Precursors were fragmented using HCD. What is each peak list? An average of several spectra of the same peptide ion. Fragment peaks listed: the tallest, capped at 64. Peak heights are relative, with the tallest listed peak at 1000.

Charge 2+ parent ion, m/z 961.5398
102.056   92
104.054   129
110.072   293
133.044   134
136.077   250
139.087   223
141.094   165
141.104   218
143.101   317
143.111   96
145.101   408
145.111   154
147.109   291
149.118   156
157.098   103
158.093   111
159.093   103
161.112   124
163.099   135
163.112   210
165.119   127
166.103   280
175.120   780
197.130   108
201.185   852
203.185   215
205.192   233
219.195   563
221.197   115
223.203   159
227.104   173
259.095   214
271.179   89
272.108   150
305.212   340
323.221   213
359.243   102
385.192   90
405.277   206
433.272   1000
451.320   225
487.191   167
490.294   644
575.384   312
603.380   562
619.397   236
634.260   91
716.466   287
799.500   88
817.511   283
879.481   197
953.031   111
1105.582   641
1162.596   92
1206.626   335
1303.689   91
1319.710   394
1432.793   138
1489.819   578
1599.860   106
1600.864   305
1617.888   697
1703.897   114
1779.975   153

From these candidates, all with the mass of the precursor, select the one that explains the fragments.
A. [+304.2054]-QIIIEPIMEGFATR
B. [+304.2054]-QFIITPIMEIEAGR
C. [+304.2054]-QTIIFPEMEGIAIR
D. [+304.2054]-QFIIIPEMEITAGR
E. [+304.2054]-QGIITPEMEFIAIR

Choose E, [+304.2054]-QGIITPEMEFIAIR. Matched b and y ions: 3 for A, 3 for B, 5 for C, 3 for D and 15 for E.

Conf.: 0.99
Fragment matches: b1 (433.272); y1 (175.120); b2 (490.294); y9 (1105.582); y13 (1489.819); b3 (603.380); y11 (1319.710); intact tag (305.212); y10 (1206.626); a3 (575.384); b4 (716.466); b5 (817.511); y5 (619.397); a1 (405.277); y7 (879.481); int. PE (227.104); int. PEME (487.191); y12 (1432.793); imm. M (104.054); precursor-NH3^2+ (953.031); y1-NH3 (158.093); y3 (359.243); imm. E (102.056); int. PEMEF (634.260); b9 (1303.689); y2-NH3 (271.179); b5-H2O (799.500)